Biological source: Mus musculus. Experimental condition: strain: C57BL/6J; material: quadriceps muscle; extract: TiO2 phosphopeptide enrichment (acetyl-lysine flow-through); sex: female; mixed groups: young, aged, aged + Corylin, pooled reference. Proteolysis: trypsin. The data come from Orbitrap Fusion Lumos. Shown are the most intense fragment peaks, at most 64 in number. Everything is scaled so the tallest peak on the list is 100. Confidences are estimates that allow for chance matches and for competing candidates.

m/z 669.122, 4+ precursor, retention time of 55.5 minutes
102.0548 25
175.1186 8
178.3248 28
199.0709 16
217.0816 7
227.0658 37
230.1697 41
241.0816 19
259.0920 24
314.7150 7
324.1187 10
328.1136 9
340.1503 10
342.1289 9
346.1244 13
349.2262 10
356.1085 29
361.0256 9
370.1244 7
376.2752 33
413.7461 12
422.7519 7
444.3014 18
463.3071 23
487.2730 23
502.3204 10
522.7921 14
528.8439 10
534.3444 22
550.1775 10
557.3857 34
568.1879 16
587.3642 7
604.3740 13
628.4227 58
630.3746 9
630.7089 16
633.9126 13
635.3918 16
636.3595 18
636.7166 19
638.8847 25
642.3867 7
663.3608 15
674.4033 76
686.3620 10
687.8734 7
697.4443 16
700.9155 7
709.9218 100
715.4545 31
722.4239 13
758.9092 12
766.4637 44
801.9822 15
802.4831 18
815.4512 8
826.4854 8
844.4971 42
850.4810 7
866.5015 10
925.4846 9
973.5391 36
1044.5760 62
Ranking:
1. (tmt)-TLLASEEAIAAS(ph)K(tmt)QSTASK(tmt) (0.99)
Formula: C104[13C]12H201N25[15N]3O40P
Monoisotopic mass: 2672.4606 Da
Taxon: Mus musculus
Peaks accounted for:
| m/z | ion |
|---|---|
| 102.0548 | E immonium |
| 199.0709 | SE-18 internal |
| 217.0816 | SE internal |
| 230.1697 | whole tag |
| 241.0816 | EE-18 internal |
| 259.0920 | EE internal |
| 328.1136 | SEE-18 internal |
| 346.1244 | SEE internal |
| 376.2752 | y1 |
| 444.3014 | b2 |
| 463.3071 | y2 |
| 534.3444 | y3 |
| 557.3857 | b3 |
| 604.3740 | y7^2+ |
| 628.4227 | b4 |
| 635.3918 | y4 |
| 638.8847 | y8-98^2+ |
| 674.4033 | y9-98^2+ |
| 687.8734 | y8^2+ |
| 697.4443 | b5-18 |
| 709.9218 | y10-98^2+ |
| 715.4545 | b5 |
| 722.4239 | y5 |
| 758.9092 | y10^2+ |
| 766.4637 | y11-98^2+ |
| 801.9822 | y12-98^2+ |
| 802.4831 | y12-98^2+ M+1 |
| 815.4512 | y11^2+ |
| 826.4854 | b6-18 |
| 844.4971 | b6 |
| 850.4810 | y6 |
| 866.5015 | y13-98^2+ |
| 973.5391 | b7 |
| 1044.5760 | b8 |